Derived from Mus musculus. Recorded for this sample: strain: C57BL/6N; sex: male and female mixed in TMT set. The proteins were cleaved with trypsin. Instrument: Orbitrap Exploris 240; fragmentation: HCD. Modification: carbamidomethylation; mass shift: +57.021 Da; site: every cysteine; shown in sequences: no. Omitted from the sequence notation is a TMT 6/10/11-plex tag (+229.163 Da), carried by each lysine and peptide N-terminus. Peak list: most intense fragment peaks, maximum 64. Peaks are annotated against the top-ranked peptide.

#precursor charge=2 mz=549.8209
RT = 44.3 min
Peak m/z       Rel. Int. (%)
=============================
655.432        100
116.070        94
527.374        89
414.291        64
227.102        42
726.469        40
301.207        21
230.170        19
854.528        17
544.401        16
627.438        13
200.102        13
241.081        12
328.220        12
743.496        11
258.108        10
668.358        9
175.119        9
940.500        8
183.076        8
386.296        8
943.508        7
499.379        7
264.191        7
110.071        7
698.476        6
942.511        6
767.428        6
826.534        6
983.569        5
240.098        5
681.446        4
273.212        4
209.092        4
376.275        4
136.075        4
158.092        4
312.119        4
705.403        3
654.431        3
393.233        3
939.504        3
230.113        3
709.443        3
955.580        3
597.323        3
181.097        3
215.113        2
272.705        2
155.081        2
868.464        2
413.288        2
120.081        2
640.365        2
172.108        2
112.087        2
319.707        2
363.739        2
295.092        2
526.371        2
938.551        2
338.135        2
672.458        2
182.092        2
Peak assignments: 116.07 = y1 +P | 301.21 = b1 +A | 414.29 = b2 +L | 527.37 = b3 +L | 655.43 = b4 +Q | 726.47 = b5 +A | 854.53 = b6 +Q | 983.57 = b7 +E | 227.10 = y2-H2O | 709.44 = b5-NH3 | 273.21 = a1 | 386.30 = a2 | 499.38 = a3 | 627.44 = a4 | 698.48 = a5 | 826.53 = a6 | 955.58 = a7 | 172.11 = int. QA-CO | 200.10 = int. QA | 230.11 = int. QE-CO | 240.10 = int. QE-H2O | 258.11 = int. QE | 230.17 = intact tag
Call: ALLQAQEP
Assignment confidence: 0.99
Modifications: only the fixed ones | Elemental formula: C46[13C]4H84N11[15N]O15 | Calculated mass: 1097.6284 Da | Intensity explained: 75% | Cleavages seen: 7 of 7 | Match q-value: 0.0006